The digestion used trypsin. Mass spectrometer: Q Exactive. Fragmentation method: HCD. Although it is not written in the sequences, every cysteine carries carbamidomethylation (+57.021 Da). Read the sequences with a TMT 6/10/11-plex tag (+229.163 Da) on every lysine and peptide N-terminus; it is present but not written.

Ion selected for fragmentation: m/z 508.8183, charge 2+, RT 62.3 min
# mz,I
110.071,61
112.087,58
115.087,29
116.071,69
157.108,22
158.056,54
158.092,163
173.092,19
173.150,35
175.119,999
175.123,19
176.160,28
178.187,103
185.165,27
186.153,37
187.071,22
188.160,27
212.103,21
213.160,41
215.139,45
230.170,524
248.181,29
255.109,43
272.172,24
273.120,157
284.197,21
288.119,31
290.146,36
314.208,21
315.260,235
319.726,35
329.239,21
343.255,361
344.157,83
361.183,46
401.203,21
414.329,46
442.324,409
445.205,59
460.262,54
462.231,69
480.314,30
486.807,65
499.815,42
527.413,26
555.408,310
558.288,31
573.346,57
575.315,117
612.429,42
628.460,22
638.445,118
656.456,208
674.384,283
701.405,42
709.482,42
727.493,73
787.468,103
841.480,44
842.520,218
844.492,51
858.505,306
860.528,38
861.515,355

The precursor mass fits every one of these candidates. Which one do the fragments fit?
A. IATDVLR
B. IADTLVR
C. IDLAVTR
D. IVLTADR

D fits best. Count the b and y ions that match: 4 for A, 4 for B, 4 for C and 12 for D.

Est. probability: 0.99
Peak annotations: 112.087 = immonium R-NH3; 157.108 = y(1)-H2O; 158.092 = y(1)-NH3; 173.092 = internal TA; 175.119 = y(1); 185.165 = internal VL-CO; 187.071 = internal AD; 213.160 = internal VL; 215.139 = internal LT; 230.170 = intact tag; 273.120 = y(2)-NH3; 288.119 = internal TAD; 290.146 = y(2); 314.208 = internal VLT; 315.260 = a(1); 343.255 = b(1); 344.157 = y(3)-NH3; 361.183 = y(3); 401.203 = internal LTAD; 414.329 = a(2); 442.324 = b(2); 445.205 = y(4)-NH3; 462.231 = y(4); 499.815 = prec-H2O^2; 527.413 = a(3); 555.408 = b(3); 558.288 = y(5)-NH3; 575.315 = y(5); 628.460 = a(4); 638.445 = b(4)-H2O; 656.456 = b(4); 674.384 = y(6); 709.482 = b(5)-H2O; 727.493 = b(5); 842.520 = b(6)